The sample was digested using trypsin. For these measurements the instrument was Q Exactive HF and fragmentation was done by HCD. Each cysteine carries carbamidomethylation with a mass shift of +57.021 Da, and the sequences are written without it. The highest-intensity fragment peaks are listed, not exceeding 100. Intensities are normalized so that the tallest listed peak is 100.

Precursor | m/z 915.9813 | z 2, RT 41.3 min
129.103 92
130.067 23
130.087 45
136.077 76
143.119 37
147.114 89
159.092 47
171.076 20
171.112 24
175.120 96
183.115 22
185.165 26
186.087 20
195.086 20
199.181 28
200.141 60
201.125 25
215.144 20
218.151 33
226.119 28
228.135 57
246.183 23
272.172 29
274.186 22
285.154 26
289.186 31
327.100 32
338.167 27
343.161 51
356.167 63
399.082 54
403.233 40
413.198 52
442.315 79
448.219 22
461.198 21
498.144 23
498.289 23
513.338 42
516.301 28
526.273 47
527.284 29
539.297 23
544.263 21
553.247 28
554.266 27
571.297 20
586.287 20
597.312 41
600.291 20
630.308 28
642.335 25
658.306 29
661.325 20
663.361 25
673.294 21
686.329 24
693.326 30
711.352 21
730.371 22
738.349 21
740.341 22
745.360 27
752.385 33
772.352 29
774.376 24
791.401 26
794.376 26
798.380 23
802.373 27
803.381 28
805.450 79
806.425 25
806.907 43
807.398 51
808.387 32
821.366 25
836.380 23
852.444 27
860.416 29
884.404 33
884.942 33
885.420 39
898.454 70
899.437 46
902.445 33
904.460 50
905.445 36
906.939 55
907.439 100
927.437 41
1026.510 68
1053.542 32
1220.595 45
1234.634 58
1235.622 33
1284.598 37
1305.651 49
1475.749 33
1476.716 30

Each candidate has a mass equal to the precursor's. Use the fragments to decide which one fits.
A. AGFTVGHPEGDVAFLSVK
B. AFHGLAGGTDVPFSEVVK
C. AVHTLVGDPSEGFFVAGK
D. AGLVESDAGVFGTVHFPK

Answer: B

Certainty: almost certain, 99%
Peak annotations: y1 +K (147.114) | y2 +V (246.183) | y7 (805.450) | y12 (1234.634) | y13 +A (1305.651) | y15 +GL (1475.749) | y16^2 +H (806.907) | b3 +AFH (356.167) | b4 +G (413.198) | b5 +L (526.273) | b6 +A (597.312) | b8 +GG (711.352) | b10 +TD (927.437) | b11 +V (1026.510) | y1-H2O (129.103) | y1-NH3 (130.087) | b3-H2O (338.167) | a10 (899.437) | internal-AGG (186.087)